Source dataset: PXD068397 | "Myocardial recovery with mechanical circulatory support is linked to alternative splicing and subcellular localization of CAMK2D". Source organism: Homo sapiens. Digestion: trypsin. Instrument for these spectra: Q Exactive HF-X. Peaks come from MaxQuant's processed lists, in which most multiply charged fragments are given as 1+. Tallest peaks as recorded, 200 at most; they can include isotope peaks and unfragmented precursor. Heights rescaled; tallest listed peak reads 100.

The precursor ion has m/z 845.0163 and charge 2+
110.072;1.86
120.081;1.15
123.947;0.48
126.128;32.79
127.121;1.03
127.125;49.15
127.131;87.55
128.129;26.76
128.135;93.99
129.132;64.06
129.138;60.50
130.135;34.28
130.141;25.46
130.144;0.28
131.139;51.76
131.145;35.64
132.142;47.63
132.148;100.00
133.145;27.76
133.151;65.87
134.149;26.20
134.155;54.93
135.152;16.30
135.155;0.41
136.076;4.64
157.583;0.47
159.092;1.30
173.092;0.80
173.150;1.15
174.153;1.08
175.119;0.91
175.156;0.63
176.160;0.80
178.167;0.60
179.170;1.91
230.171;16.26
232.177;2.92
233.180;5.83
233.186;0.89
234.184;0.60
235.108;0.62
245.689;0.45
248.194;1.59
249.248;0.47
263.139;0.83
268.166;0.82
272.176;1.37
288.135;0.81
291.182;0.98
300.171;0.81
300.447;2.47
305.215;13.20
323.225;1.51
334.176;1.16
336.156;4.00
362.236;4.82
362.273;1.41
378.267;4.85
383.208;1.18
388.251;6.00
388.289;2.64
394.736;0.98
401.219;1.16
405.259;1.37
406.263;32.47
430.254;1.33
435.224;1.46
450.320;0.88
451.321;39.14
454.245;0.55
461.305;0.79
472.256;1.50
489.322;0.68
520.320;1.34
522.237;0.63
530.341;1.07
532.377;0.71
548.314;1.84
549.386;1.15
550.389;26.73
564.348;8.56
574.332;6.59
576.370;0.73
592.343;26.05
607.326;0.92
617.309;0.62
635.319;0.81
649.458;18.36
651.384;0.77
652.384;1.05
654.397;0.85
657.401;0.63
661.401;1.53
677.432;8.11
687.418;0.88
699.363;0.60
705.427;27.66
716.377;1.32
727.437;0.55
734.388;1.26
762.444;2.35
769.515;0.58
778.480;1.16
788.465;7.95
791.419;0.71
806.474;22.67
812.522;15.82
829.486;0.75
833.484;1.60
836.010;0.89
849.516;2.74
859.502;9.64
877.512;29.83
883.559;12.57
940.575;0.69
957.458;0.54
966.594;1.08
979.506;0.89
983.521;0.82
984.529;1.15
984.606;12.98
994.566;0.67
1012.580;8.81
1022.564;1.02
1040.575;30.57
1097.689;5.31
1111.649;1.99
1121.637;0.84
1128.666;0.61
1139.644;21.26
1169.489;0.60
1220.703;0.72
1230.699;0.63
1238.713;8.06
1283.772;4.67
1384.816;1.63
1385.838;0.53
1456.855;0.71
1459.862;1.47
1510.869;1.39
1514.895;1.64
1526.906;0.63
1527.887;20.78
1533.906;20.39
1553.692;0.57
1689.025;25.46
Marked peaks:
| m/z | ion |
|---|---|
| 451.32 | y1 +K(+304.21) |
| 550.39 | y2 +V |
| 649.46 | y3 +V |
| 812.52 | y4 +Y |
| 883.56 | y5 +A |
| 984.61 | y6 +T |
| 1097.69 | y7 +L |
| 1283.77 | y8 +W |
| 406.26 | b1 +(+304.21)-T |
| 592.34 | b2 +W |
| 705.43 | b3 +L |
| 806.47 | b4 +T |
| 877.51 | b5 +A |
| 1040.58 | b6 +Y |
| 1139.64 | b7 +V |
| 1238.71 | b8 +V |
| 532.38 | y2-H2O |
| 966.59 | y6-H2O |
| 574.33 | b2-H2O |
| 687.42 | b3-H2O |
| 788.47 | b4-H2O |
| 859.50 | b5-H2O |
| 1022.56 | b6-H2O |
| 1121.64 | b7-H2O |
| 1220.70 | b8-H2O |
| 378.27 | a1 |
| 564.35 | a2 |
| 677.43 | a3 |
| 778.48 | a4 |
| 849.52 | a5 |
| 1012.58 | a6 |
| 1111.65 | a7 |
| 836.01 | parent-H2O(2+) |
| 1689.03 | parent |
| 173.09 | TA internal |
| 235.11 | AY internal |
| 263.14 | YV internal |
| 272.18 | WL-CO internal |
| 300.17 | WL internal |
| 334.18 | AYV internal |
| 336.16 | TAY internal |
| 383.21 | WLT-H2O internal |
| 401.22 | WLT internal |
| 435.22 | TAYV internal |
| 472.26 | WLTA internal |
| 136.08 | imm. Y |
| 159.09 | imm. W |
| 305.22 | tag ion |
| 126.13 | reporter |
| 127.12 | reporter |
| 127.13 | reporter |
| 127.13 | reporter |
| 128.13 | reporter |
| 128.14 | reporter |
| 129.13 | reporter |
| 129.14 | reporter |
| 130.14 | reporter |
| 130.14 | reporter |
| 130.14 | reporter |
| 131.14 | reporter |
| 131.15 | reporter |
| 132.14 | reporter |
| 132.15 | reporter |
| 133.15 | reporter |
| 133.15 | reporter |
| 134.15 | reporter |
| 134.16 | reporter |
| 135.15 | reporter |
| 135.16 | reporter |
Likeliest peptide: (+304.21)-TWLTAYVVK(+304.21) 99%
Monoisotopic mass: 1688.0158 Da
Precursor error: +1.3 ppm
Matched intensity: 90%
Backbone bonds with an ion: 8 of 8
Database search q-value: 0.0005
Peptide ends: one end was not made by the enzyme